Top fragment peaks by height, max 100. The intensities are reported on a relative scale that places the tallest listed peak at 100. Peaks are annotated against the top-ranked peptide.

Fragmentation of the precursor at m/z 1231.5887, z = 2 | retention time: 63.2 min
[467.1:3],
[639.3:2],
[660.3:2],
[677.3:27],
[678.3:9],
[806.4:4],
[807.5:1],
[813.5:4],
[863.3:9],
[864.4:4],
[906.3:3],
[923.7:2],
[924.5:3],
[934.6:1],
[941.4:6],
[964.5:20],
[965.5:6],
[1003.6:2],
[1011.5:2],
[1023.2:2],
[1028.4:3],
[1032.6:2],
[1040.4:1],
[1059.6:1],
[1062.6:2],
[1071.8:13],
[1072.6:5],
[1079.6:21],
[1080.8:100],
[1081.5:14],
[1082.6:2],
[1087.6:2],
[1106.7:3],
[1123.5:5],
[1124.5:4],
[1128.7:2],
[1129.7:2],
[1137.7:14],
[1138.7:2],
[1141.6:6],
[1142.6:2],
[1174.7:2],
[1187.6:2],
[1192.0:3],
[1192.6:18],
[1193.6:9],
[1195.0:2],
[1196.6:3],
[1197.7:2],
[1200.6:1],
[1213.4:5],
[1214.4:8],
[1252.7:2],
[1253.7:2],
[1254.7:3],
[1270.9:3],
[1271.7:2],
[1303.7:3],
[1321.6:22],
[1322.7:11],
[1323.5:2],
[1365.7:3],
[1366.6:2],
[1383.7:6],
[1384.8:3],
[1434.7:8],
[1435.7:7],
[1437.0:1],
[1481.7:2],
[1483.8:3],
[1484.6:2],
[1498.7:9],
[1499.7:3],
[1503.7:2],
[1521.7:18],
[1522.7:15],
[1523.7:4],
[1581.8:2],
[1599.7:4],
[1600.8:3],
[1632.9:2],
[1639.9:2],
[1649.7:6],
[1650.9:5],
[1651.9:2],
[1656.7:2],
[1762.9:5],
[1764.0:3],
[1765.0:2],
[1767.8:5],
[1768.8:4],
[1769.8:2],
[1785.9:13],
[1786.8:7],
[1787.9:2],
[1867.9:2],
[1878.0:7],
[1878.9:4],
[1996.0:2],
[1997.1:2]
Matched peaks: 467.1 is y3 +YER; 677.3 is y5 +PL; 806.4 is y6 +E; 863.3 is y7 +G; 964.5 is y8 +T; 1079.6 is y9 +D; 1192.6 is y10 +L; 1321.6 is y11 +E; 1434.7 is y12 +L; 1521.7 is y13 +S; 1649.7 is y14 +Q; 1762.9 is y15 +L; 1878.0 is y16 +D; 1080.8 is y20++; 1137.7 is y21++ +N; 813.5 is b9; 941.4 is b10 +Q; 1028.4 is b11 +S; 1141.6 is b12 +L; 1383.7 is b14 +EL; 1498.7 is b15 +D; 1599.7 is b16 +T; 1656.7 is b17 +G; 1785.9 is b18 +E; 1174.7 is y10-H2O; 1303.7 is y11-H2O; 1071.8 is y20-H2O++; 924.5 is b10-NH3; 1011.5 is b11-NH3; 1123.5 is b12-H2O; 1252.7 is b13-H2O; 1365.7 is b14-H2O; 1481.7 is b15-NH3; 1767.8 is b18-H2O; 678.3 is y5 M+1; 807.5 is y6 M+1; 864.4 is y7 M+1; 965.5 is y8 M+1; 1142.6 is b12 M+1; 1193.6 is y10 M+1; 1322.7 is y11 M+1; 1384.8 is b14 M+1; 1435.7 is y12 M+1; 1499.7 is b15 M+1; 1522.7 is y13 M+1; 1600.8 is b16 M+1; 1650.9 is y14 M+1; 1764.0 is y15 M+1; 1786.8 is b18 M+1; 1878.9 is y16 M+1
Best candidate: TSNPGGADLQSLELDTGEPLYER
Confidence in the match: 99%
PTMs: none | Chemical formula: C104H164N28O41 | Monoisotopic mass: 2461.1609 Da | Error: +0.8 ppm | Explained intensity: 78% | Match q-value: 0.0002 | Protein: Orotidine 5'-phosphate decarboxylase (pyrF, A0A8T5C813) | Position in protein: 142-164 | Protein's organism: Haloferax volcanii

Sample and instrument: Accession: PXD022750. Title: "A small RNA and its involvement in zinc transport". Organism of origin: Haloferax volcanii. Sample conditions: strain: H66; genotype: wild type; material: cells; extract: cytosolic fraction; medium: Hv-Ca medium with uracil; time: exponential phase (OD650 0.6-0.74). The proteins had been digested by trypsin. How were the spectra acquired? On LTQ Orbitrap Velos, using CID. Expect fragment mass errors of up to 0.5 m/z.